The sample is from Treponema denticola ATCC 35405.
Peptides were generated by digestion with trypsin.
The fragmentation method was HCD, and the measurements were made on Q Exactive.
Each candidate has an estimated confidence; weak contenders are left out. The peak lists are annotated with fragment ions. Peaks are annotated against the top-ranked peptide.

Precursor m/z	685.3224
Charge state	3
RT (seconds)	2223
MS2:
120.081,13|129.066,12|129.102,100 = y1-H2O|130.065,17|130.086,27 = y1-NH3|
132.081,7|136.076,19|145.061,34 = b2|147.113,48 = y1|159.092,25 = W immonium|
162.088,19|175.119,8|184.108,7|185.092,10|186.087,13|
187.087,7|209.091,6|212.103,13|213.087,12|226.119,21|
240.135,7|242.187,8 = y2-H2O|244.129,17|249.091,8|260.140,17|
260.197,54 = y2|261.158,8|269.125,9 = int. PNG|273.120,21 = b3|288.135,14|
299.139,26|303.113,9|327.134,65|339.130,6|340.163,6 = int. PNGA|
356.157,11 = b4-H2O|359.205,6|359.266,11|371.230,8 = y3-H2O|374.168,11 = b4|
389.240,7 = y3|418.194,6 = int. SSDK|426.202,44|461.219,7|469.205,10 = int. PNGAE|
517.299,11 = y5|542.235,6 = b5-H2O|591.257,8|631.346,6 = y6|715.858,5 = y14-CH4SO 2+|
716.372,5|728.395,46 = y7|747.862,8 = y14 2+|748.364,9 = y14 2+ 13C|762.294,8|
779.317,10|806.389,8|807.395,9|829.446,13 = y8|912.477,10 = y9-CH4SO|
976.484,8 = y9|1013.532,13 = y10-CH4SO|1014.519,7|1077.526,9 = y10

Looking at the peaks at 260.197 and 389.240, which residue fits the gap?
Gap of 129.043 observed, consistent with residue mass 129.043 for glutamate (E).

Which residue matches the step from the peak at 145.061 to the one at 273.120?
A residue mass of 128.059, that of glutamine (Q), matches the observed gap of 128.059.

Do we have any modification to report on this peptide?
Yes, report oxidation on M11.

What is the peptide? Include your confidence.
SGQTWSSDKTM(ox)TPNGAELK
Assignment confidence: confident

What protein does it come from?
Uncharacterized protein (TDE_2708, Q73J68), residues 1378 to 1396.